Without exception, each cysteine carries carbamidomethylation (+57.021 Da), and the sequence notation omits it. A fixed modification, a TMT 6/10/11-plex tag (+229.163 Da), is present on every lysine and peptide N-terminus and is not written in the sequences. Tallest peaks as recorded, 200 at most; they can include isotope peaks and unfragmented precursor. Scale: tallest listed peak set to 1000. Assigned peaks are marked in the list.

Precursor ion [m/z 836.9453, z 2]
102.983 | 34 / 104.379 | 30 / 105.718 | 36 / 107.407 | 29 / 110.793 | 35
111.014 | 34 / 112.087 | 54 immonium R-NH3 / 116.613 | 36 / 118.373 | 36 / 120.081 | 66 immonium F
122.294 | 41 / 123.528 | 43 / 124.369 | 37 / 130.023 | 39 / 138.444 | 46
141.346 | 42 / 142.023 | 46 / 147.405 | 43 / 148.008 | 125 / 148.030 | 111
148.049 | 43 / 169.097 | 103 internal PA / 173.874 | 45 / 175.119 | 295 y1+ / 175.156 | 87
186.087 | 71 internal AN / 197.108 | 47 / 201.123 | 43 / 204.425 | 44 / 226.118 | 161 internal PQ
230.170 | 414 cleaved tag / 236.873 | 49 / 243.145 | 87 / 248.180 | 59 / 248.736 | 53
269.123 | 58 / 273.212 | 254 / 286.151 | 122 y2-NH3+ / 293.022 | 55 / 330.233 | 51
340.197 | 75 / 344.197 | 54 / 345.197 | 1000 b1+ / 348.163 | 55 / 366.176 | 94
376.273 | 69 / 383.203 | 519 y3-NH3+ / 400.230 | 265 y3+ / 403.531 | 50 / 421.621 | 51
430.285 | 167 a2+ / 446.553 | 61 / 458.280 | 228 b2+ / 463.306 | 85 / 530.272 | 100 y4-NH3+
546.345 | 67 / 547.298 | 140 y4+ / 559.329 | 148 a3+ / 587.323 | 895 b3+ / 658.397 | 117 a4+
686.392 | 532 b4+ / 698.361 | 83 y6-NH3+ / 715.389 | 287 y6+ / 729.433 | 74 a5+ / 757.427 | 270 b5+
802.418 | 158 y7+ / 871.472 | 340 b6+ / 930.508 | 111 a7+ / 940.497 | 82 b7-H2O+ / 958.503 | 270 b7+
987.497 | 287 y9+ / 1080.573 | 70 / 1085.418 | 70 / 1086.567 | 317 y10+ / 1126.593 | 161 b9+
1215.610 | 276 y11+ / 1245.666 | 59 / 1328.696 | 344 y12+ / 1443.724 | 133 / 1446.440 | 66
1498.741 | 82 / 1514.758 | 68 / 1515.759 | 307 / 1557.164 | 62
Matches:
1. DIEVANSPAFPQR - high, 99%
Mods: only the fixed ones
Molecular formula: C71[13C]4H118N19[15N]O23
Error: -1.4 ppm
Matched intensity: 71%
Backbone bonds with an ion: 10 of 12
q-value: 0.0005
Taxon: Mus musculus
Stretches of unproven order: P8-A9, P11-Q12

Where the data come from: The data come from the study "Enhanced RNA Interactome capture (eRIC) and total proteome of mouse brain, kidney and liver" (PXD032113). The material is from Mus musculus. Ex vivo enhanced RNA interactome capture (eRIC) was used to define the RNA-bound proteomes of mouse brain, kidney and liver, comparing UV-crosslinked organ cryosections with non-crosslinked controls and with the total proteome input. Digestion: trypsin. MS/MS acquired on Orbitrap Fusion Lumos.